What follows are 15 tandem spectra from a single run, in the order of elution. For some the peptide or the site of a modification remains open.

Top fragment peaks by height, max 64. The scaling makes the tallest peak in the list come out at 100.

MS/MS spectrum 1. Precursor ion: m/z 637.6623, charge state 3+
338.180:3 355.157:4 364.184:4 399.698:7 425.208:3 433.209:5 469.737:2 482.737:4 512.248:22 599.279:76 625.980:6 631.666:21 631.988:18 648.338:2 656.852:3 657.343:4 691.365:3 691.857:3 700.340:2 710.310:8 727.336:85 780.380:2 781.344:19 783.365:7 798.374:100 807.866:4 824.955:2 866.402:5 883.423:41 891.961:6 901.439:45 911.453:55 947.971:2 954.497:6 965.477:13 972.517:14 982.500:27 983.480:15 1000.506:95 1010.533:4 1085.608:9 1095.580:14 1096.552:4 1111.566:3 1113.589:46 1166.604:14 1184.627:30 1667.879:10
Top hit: unassigned

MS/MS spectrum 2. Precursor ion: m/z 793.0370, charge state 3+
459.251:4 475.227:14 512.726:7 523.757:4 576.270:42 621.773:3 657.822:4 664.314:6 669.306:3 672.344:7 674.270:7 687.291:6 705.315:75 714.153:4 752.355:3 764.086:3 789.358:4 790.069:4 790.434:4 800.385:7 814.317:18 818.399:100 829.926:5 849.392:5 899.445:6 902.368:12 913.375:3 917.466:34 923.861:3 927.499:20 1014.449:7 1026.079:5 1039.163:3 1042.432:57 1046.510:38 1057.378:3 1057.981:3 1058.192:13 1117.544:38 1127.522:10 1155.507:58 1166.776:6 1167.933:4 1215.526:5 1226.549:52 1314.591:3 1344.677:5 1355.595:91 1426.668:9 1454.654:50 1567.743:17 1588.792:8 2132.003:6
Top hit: GM[Oxidation]GPVGGC[Carbamidomethyl]GELDIAEVIETNDAR selected as M+1
Estimated probability: 85%
Monoisotopic mass: 2375.0733 Da | Intensity explained: 39%
Ions assigned: 475.227 -> y4; 523.757 -> y9^2; 576.270 -> y5; 705.315 -> y6; 800.385 -> y7-18; 818.399 -> y7; 917.466 -> y8; 1046.510 -> y9; 1117.544 -> y10

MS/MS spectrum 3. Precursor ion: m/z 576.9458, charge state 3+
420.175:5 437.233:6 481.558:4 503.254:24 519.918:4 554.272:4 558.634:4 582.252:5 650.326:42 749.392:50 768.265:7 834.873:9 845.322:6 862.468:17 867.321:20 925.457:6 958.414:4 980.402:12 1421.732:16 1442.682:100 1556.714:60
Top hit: ATNPSDC[Carbamidomethyl]VLVFNDVR and a sodium ion in place of a proton (+21.982 Da), position not fixed by the fragments
Estimated probability: 90%
Ions assigned: 481.558 -> y12^3; 503.254 -> y4; 650.326 -> y5; 749.392 -> y6; 768.265 -> b7; 862.468 -> y7; 867.321 -> b8; 980.402 -> b9; 1442.682 -> y12; 1556.714 -> y13

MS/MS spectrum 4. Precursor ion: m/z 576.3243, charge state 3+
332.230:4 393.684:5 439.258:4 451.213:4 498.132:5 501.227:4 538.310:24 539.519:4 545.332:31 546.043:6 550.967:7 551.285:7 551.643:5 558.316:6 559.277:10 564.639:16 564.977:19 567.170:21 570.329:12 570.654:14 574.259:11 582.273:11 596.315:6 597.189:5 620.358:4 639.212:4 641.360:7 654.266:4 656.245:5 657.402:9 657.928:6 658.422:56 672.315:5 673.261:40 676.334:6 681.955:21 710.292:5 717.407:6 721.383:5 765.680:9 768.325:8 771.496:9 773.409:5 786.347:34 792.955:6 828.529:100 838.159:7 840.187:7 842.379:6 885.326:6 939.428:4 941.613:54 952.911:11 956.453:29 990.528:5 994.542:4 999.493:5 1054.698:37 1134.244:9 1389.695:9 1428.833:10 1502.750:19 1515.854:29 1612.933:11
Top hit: NPSDC[Carbamidomethyl]LLLGVLNVK[Carbamidomethyl]K
Estimated probability: 70%
Next best: NPSDC[Carbamidomethyl]LLLGVLNVKK[Carbamidomethyl] (5%)
Ions assigned (best match): 332.230 -> y2; 538.310 -> y14^3; 545.332 -> y4; 570.329 -> precursor-18^3; 570.654 -> precursor-17^3; 657.402 -> y11^2; 658.422 -> y5; 1428.833 -> y12; 1515.854 -> y13; 1612.933 -> y14

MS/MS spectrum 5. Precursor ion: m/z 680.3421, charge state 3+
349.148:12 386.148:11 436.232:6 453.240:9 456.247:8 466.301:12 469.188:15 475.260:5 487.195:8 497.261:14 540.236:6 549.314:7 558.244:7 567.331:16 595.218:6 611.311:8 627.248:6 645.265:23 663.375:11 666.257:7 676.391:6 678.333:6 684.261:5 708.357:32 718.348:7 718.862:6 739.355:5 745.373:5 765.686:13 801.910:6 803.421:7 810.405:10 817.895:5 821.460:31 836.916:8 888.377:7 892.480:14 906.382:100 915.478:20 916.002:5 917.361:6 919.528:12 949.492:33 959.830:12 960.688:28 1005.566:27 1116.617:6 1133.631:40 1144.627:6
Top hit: LAPLATNPNLQPC[Carbamidomethyl]QTASGW
Estimated probability: 90%
Monoisotopic mass: 2037.9942 Da | Intensity explained: 41%
Ions assigned: 349.148 -> y3; 386.148 -> internal QPC[Carbamidomethyl]; 466.301 -> b5; 487.195 -> internal PC[Carbamidomethyl]QT; 645.265 -> internal PC[Carbamidomethyl]QTAS; 663.375 -> b7-18; 888.377 -> y8-18; 892.480 -> b9; 906.382 -> y8; 1005.566 -> b10; 1116.617 -> b11-17; 1133.631 -> b11

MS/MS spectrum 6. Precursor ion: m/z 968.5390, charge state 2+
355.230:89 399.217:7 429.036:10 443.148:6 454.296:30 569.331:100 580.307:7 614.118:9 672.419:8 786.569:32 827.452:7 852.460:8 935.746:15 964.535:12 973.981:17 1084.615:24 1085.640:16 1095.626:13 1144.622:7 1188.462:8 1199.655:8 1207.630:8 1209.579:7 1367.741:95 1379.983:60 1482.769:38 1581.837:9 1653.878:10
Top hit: [Carbamidomethyl]-ILAVDPADPSVETPITIK
Estimated probability: 40%
Ions assigned: 355.230 -> b3; 454.296 -> b4; 569.331 -> b5; 672.419 -> y6; 852.460 -> b8; 1084.615 -> y10; 1199.655 -> y11; 1367.741 -> y13; 1482.769 -> y14; 1581.837 -> y15

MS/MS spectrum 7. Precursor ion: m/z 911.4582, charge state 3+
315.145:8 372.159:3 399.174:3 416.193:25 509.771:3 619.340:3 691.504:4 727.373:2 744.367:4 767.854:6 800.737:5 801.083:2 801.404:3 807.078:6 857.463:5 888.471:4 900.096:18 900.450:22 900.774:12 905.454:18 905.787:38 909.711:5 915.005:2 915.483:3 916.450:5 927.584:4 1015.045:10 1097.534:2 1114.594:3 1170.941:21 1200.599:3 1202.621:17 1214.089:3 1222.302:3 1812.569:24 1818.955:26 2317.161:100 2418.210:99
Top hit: no confident match

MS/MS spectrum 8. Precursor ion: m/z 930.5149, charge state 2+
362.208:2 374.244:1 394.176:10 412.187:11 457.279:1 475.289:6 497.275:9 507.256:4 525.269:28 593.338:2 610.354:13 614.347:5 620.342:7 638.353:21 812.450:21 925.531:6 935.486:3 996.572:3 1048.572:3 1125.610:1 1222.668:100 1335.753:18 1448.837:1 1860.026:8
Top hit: YTFILPEALPTPE[Methyl]QVK
Estimated probability: 85%
Monoisotopic mass: 1859.0081 Da | Intensity explained: 92%
Ions assigned: 362.208 -> internal TFI; 374.244 -> y3; 394.176 -> b3-18; 412.187 -> b3; 475.289 -> internal TFIL; 497.275 -> a4; 507.256 -> b4-18; 525.269 -> b4; 614.347 -> y5; 620.342 -> b5-18; 638.353 -> b5; 812.450 -> y7; 925.531 -> y8; 935.486 -> b8; 996.572 -> y9; 1048.572 -> b9; 1125.610 -> y10; 1222.668 -> y11; 1335.753 -> y12; 1448.837 -> y13

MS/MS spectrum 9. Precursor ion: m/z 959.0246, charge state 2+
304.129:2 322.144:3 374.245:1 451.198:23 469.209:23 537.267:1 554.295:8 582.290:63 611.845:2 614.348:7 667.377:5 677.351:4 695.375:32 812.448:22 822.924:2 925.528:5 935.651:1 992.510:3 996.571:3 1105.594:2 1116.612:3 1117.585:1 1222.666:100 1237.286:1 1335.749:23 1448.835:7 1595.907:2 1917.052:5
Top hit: no reliable match

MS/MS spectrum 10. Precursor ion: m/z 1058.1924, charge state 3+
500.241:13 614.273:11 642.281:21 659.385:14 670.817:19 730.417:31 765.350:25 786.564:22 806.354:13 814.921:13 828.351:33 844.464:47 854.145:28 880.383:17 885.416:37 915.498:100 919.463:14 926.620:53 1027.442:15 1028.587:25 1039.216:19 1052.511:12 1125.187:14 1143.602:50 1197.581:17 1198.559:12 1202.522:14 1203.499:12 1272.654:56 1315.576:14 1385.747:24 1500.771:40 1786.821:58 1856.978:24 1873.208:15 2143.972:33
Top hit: NFENHWSTWIVEKDIEDIANAGLNTVR selected as M+1
Estimated probability: 99%
Monoisotopic mass: 3170.5421 Da | Intensity explained: 64%
Ions assigned: 659.385 -> y6; 730.417 -> y7; 814.921 -> y15^2; 828.351 -> b6; 844.464 -> y8; 885.416 -> b14-17^2; 915.498 -> y9; 1028.587 -> y10; 1143.602 -> y11; 1202.522 -> b9; 1272.654 -> y12; 1315.576 -> b10; 1385.747 -> y13; 1500.771 -> y14; 1786.821 -> b14; 1856.978 -> y17; 2143.972 -> b17

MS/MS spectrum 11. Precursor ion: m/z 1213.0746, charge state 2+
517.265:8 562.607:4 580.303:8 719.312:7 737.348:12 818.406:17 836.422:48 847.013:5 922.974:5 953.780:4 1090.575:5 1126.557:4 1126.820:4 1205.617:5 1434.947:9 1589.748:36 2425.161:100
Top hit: GATSISGYVPAGTWYNLFDYSR
Estimated probability: 60%
Ions assigned: 517.265 -> b6; 737.348 -> b8; 818.406 -> b9-18; 836.422 -> b9; 1589.748 -> y13; 2425.161 -> precursor

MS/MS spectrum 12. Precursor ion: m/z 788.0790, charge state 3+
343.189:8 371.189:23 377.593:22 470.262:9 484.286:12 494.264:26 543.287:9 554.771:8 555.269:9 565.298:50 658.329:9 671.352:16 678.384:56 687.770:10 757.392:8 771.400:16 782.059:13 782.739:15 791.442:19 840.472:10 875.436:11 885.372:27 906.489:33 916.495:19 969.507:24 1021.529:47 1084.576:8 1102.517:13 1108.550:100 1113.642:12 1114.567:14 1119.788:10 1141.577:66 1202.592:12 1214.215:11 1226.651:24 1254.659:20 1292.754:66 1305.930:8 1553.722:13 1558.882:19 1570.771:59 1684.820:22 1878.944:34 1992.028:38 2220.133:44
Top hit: AADLLEKIED[Methyl]GLSSDLLAFEAK
Estimated probability: 15%
Next best: AADLLEKIE[Methyl]DGLSSDLLAFEAK (5%); AADLLE[Methyl]KIEDGLSSDLLAFEAK (5%); AADLLEK[Methyl]IEDGLSSDLLAFEAK (5%)
Ions assigned (best match): 371.189 -> b4; 484.286 -> b5; 494.264 -> y4; 565.298 -> y5; 678.384 -> y6; 906.489 -> y8; 1108.550 -> b21^2; 1684.820 -> b16; 1878.944 -> y17; 1992.028 -> y18; 2220.133 -> y20

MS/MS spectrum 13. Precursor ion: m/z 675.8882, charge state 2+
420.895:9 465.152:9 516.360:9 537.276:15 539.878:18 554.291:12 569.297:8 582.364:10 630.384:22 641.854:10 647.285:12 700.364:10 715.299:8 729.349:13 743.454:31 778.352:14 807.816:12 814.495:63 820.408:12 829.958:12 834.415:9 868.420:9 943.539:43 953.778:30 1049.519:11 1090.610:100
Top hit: unidentified

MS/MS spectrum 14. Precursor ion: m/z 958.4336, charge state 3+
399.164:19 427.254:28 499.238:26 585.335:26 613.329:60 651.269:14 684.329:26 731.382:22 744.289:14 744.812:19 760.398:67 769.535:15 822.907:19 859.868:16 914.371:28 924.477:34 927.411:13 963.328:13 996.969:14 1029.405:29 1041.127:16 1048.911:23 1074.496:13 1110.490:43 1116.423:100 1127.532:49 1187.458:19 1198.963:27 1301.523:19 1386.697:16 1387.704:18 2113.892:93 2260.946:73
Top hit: EIALWFPEGITEWNAN[Deamidated]DDSWVHEN
Estimated probability: 80%
Next best: EIALWFPEGITEWNANDDSWVHEN[Deamidated] (5%)
Ions assigned (best match): 399.164 -> y3; 427.254 -> b4; 613.329 -> b5; 744.289 -> y12^2; 760.398 -> b6; 1048.911 -> y18-17^2; 1116.423 -> y9; 1187.458 -> y10; 1301.523 -> y11; 1386.697 -> b12; 1387.704 -> b12+i; 2113.892 -> y18; 2260.946 -> y19

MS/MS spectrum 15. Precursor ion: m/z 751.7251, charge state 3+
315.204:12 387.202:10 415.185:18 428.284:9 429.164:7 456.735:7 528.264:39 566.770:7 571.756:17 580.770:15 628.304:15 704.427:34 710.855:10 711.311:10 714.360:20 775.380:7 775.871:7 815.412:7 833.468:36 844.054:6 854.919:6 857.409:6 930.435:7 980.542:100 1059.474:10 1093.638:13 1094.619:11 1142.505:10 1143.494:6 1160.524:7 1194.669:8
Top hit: [Carbamidomethyl]-NSGVIWTDETLFEYLLAPK
Estimated probability: 55%
Ions assigned: 315.204 -> y3; 387.202 -> a4; 415.185 -> b4; 428.284 -> y4; 704.427 -> y6; 714.360 -> b6; 815.412 -> b7; 833.468 -> y7; 854.919 -> y14-17^2; 930.435 -> b8; 980.542 -> y8; 1059.474 -> b9; 1093.638 -> y9; 1142.505 -> b10-18; 1143.494 -> b10-17; 1160.524 -> b10; 1194.669 -> y10

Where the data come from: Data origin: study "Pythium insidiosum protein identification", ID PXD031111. The sample was taken from Pythium sp. PV So7. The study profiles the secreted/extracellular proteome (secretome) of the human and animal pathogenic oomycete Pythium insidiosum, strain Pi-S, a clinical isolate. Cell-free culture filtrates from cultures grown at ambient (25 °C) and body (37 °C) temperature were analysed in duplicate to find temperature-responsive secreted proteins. The sample: strain: Pi-S; material: cell-free culture filtrate; medium: Sabouraud dextrose broth; time: 7 days; treatment: 37 °C (body temperature). The digestion used trypsin. The instrument was Bruker Daltonics micrOTOF series.